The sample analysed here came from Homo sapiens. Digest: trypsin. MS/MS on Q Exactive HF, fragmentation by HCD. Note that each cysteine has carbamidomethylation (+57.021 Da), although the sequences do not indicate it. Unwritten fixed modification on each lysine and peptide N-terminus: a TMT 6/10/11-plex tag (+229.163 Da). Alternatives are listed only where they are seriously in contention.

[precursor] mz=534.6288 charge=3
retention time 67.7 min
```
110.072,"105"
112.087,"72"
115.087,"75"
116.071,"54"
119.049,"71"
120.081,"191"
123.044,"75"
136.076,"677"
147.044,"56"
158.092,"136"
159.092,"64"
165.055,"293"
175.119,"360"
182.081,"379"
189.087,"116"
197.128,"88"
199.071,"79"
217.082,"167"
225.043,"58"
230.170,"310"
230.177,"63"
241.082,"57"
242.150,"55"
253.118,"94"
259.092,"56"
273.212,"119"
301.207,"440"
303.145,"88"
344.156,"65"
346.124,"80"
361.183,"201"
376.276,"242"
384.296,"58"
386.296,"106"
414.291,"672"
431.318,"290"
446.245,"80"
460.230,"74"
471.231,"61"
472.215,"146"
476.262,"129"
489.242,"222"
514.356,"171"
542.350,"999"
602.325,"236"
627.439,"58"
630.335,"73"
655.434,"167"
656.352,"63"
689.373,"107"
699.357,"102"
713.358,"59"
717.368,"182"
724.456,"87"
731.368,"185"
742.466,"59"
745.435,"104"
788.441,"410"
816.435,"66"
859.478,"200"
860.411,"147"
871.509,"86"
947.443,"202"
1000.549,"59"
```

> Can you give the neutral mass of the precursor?
Take the m/z, subtract 1.00728, multiply what remains by 3, and you get 1600.865 Da.

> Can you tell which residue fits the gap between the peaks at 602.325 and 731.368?
The gap comes to 129.043. The residue that fits is glutamate (E), residue mass 129.043.

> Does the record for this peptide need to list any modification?
No, none to report.

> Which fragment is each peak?
- 175.119: y1 +R
- 361.183: y3 +GE
- 489.242: y4 +Q
- 602.325: y5 +I
- 731.368: y6 +E
- 860.411: y7 +E
- 947.443: y8 +S
- 301.207: b1 +A
- 414.291: b2 +L
- 542.350: b3 +Q
- 655.434: b4 +I
- 742.466: b5 +S
- 871.509: b6 +E
- 1000.549: b7 +E
- 158.092: y1-NH3
- 344.156: y3-NH3
- 471.231: y4-H2O
- 472.215: y4-NH3
- 713.358: y6-H2O
- 724.456: b5-H2O
- 273.212: a1
- 386.296: a2
- 514.356: a3
- 627.439: a4
- 189.087: int(SE-CO)
- 199.071: int(SE-H2O)
- 217.082: int(SE)
- 241.082: int(EE-H2O)
- 242.150: int(LQ)
- 259.092: int(EE)
- 346.124: int(SEE)
- 112.087: immonium R-NH3
- 230.170: tag ion

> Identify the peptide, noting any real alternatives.
ALQISEEIQGER, 99%

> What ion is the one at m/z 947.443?
That peak, m/z 947.443, is y8: the last 8 residues (SEEIQGER), charge 1+.